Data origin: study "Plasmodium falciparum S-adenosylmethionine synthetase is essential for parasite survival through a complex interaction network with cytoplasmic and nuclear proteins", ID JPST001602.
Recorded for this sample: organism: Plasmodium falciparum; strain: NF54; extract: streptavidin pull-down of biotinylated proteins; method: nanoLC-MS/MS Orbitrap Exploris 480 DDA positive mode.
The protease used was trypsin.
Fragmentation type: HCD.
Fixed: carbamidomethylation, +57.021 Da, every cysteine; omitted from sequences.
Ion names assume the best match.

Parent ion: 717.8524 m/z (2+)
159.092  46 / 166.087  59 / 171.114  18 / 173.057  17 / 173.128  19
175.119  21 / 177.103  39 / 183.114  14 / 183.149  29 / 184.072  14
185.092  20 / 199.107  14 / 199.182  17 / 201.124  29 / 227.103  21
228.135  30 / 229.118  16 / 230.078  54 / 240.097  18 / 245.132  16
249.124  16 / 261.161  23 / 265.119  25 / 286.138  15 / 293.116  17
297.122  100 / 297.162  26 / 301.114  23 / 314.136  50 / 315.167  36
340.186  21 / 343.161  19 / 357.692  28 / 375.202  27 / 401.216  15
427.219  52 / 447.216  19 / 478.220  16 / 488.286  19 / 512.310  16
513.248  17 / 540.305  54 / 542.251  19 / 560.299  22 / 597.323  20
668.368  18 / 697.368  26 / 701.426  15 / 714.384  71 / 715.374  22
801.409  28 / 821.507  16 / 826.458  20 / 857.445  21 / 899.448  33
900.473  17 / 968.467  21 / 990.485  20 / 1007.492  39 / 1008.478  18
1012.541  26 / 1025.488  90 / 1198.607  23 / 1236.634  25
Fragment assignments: y1 at 166.087, b2 at 185.092, a3 at 286.138, y2 at 297.122, internal GDQ at 301.114, b3 at 314.136, internal PEL at 340.186, b4 at 427.219, a5 at 512.310, b5 at 540.305, b6 at 597.323, b7 at 668.368, b10 at 968.467, y10-H2O at 990.485, b11-H2O at 1007.492, y10 at 1008.478, b11 at 1025.488
Call: SPELIGAGDQGIMF (very high, 99%)
Elemental formula: C63H99N15O21S
Cleavages seen: 10 of 13
Precursor neutral mass: 1433.690 Da
Termini: one end was not made by the enzyme